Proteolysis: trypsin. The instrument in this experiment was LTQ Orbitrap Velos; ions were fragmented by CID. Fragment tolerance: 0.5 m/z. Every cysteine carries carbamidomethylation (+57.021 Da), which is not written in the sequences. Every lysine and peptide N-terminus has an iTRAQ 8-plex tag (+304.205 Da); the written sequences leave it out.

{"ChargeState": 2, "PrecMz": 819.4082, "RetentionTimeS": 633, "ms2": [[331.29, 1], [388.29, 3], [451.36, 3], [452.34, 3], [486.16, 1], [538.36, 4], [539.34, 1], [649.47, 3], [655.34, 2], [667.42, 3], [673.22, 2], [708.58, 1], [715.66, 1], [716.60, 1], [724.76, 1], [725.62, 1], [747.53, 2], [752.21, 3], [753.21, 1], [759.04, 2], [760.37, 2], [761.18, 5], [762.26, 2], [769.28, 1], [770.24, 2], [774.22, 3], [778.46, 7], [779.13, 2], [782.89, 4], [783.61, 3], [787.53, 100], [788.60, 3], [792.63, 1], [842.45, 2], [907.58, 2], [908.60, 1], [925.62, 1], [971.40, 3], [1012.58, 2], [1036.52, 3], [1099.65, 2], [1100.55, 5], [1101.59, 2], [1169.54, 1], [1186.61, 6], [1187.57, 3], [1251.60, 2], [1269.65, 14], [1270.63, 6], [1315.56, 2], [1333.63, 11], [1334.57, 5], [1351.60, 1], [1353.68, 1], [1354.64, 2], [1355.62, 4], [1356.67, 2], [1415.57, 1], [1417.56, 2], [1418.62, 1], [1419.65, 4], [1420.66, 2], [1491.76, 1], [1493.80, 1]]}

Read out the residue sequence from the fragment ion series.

Precursor neutral mass is 1636.802 Da (m/z 819.4082, charge state 2+).

With water plus a proton (19.018) as the starting point, the y ladder from the C-terminus reads:
y1 451.36: +432.34 = K(+304.21)
y2 538.36: +87.00 = S
y3 667.42: +129.06 = E
y? 1012.58: +345.16 = a gap, left open
y? 1099.65: +87.07 = S
y? 1186.61: +86.96 = S
End of the y ladder to MH+: 451.20 = tentatively F, or M(+15.99), after taking off the terminal +304.21

b series, reading in from the N-terminus, initial value a proton (1.007):
b1 452.34: +451.33 = tentatively F, or M(+15.99), after taking off the terminal +304.21
b? 842.45: +390.11 = a gap, left open
b? 971.40: +128.95 = E
b? 1100.55: +129.15 = E
b? 1187.57: +87.02 = S
Delta mass, final b ion to full peptide (MH+ minus water): 432.23 = K(+304.21)

Joining the ladders at b 842.45 and y 1012.58: 216.21 = a gap that fits D + T, or E + S (order open)

The steps fix [gap 451.33]SS[gap 216.21]EESK, where a mass stands for residues that they leave open.

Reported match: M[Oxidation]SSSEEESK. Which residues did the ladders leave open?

451.33: [iTRAQ8plex]-M[Oxidation], 451.241 by calculation
216.21: SE, 216.075 by calculation
The peptide's calculated mass is 1636.808 Da.

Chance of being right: 0.99
Assigned peaks: [(451.36, "y1+"), (452.34, "b1+"), (538.36, "y2+"), (649.47, "y3-H2O+"), (667.42, "y3+"), (778.46, "y4-H2O+"), (842.45, "b5+"), (907.58, "y5-H2O+"), (908.60, "y5-H2O+ M+1"), (971.40, "b6+"), (1012.58, "y6+"), (1099.65, "y7+"), (1100.55, "b7+"), (1101.59, "b7+ M+1"), (1186.61, "y8+"), (1187.57, "b8+")]